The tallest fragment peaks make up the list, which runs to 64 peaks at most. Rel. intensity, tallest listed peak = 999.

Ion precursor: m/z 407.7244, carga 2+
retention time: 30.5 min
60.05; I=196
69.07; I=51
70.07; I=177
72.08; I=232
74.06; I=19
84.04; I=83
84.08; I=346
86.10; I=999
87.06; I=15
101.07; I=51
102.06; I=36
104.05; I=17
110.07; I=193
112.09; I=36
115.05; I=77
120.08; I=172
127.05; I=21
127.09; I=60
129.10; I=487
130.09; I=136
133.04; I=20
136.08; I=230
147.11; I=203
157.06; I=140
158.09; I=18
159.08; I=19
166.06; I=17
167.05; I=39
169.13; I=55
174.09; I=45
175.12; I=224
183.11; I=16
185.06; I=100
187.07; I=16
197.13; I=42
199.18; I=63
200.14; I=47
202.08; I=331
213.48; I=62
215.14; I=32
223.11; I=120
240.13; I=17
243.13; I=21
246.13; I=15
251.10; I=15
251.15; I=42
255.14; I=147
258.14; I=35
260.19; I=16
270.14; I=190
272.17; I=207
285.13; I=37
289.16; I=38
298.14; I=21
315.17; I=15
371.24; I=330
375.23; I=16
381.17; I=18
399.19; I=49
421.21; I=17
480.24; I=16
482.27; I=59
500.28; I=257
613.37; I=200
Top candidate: SNLEVPR - firm
Modified residues: none
Elemental formula: C34H59N11O12
Monoisotopic mass: 813.4345 Da
Precursor mass error: -0.3 ppm
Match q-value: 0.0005
From protein: Regulator of G-protein signaling 7 (DPMN_034342, A0A9D4M6N8)
Residues: 525-531
Precursor neutral mass: 813.434 Da
Peaks accounted for:
60.05; I=196 <a_1>
69.07; I=51 <?>
70.07; I=177 <imm P>
72.08; I=232 <imm V>
74.06; I=19 <?>
84.04; I=83 <imm E-18>
84.08; I=346 <?>
86.10; I=999 <imm L/I>
87.06; I=15 <imm N>
101.07; I=51 <?>
102.06; I=36 <imm E>
104.05; I=17 <?>
110.07; I=193 <?>
112.09; I=36 <imm R-17>
115.05; I=77 <?>
120.08; I=172 <?>
127.05; I=21 <?>
127.09; I=60 <?>
129.10; I=487 <?>
130.09; I=136 <?>
133.04; I=20 <?>
136.08; I=230 <?>
147.11; I=203 <?>
157.06; I=140 <?>
158.09; I=18 <y_1-17>
159.08; I=19 <?>
166.06; I=17 <?>
167.05; I=39 <?>
169.13; I=55 <int VP-28>
174.09; I=45 <a_2>
175.12; I=224 <y_1>
183.11; I=16 <?>
185.06; I=100 <b_2-17>
187.07; I=16 <?>
197.13; I=42 <int VP>
199.18; I=63 <?>
200.14; I=47 <?>
202.08; I=331 <b_2>
213.48; I=62 <?>
215.14; I=32 <int LE-28>
223.11; I=120 <?>
240.13; I=17 <?>
243.13; I=21 <int LE>
246.13; I=15 <?>
251.10; I=15 <?>
251.15; I=42 <?>
255.14; I=147 <y_2-17>
258.14; I=35 <?>
260.19; I=16 <?>
270.14; I=190 <?>
272.17; I=207 <y_2>
285.13; I=37 <?>
289.16; I=38 <?>
298.14; I=21 <b_3-17>
315.17; I=15 <b_3>
371.24; I=330 <y_3>
375.23; I=16 <?>
381.17; I=18 <?>
399.19; I=49 <?>
421.21; I=17 <?>
480.24; I=16 <?>
482.27; I=59 <y_4-18>
500.28; I=257 <y_4>
613.37; I=200 <y_5>

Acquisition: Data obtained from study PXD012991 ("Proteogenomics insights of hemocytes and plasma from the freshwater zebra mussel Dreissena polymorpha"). Source species: Dreissena polymorpha. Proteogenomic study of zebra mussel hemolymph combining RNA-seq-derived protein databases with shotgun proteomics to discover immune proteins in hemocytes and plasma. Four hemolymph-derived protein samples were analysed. Protein cleavage by trypsin. The instrument in this experiment was Q Exactive.